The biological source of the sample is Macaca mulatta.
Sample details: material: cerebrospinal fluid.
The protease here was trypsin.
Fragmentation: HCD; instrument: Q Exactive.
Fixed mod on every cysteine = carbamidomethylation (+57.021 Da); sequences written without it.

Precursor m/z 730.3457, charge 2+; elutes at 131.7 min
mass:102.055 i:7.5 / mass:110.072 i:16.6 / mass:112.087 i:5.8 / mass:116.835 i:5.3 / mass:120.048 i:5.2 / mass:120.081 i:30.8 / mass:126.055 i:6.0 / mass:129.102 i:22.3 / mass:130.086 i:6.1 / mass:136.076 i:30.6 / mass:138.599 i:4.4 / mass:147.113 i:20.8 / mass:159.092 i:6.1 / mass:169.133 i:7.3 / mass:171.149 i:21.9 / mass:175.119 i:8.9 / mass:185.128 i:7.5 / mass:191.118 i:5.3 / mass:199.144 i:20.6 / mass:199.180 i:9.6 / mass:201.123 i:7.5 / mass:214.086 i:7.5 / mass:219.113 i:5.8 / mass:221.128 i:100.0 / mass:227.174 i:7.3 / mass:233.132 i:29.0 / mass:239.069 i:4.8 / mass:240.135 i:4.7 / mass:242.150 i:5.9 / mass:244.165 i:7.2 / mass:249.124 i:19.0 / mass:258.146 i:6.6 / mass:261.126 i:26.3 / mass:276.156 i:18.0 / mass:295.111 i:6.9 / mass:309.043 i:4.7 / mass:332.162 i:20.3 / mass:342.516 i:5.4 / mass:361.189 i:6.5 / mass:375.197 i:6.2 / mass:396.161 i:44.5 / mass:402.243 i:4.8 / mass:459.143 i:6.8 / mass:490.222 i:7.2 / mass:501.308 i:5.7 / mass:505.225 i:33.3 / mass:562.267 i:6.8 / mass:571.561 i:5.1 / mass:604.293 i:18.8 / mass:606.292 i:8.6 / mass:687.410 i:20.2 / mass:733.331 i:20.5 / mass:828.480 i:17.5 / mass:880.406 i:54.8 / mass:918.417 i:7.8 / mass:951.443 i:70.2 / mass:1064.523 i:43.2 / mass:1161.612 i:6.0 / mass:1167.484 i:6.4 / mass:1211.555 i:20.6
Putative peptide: TFM(ox)LAFEVNDEK (confidence 0.99)
Modifications: oxidation on M3
Elemental formula: C65H98N14O22S
Calculated mass: 1458.6701 Da
Error: +4.6 ppm
Matched intensity: 68%
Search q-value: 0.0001
Identified fragments: 221.128 [a2]; 951.443 [y8]; 880.406 [y7]; 396.161 [b3]; 1064.523 [y9]; 505.225 [y4]; 120.081 [immonium F]; 233.132 [int(M(ox)L-28)]; 261.126 [int(M(ox)L)]; 129.102 [y1-18]; 147.113 [y1]; 1211.555 [y10]; 733.331 [y6]; 332.162 [b3-64]; 249.124 [b2]; 604.293 [y5]; 276.156 [y2]; 606.292 [y10(2+)]; 102.055 [immonium E]; 185.128 [int(LA)]; 295.111 [int(FM(ox))]; 562.267 [b5-18]; 258.146 [y2-18]; 130.086 [y1-17]; 219.113 [int(AF)]; 191.118 [int(AF-28)]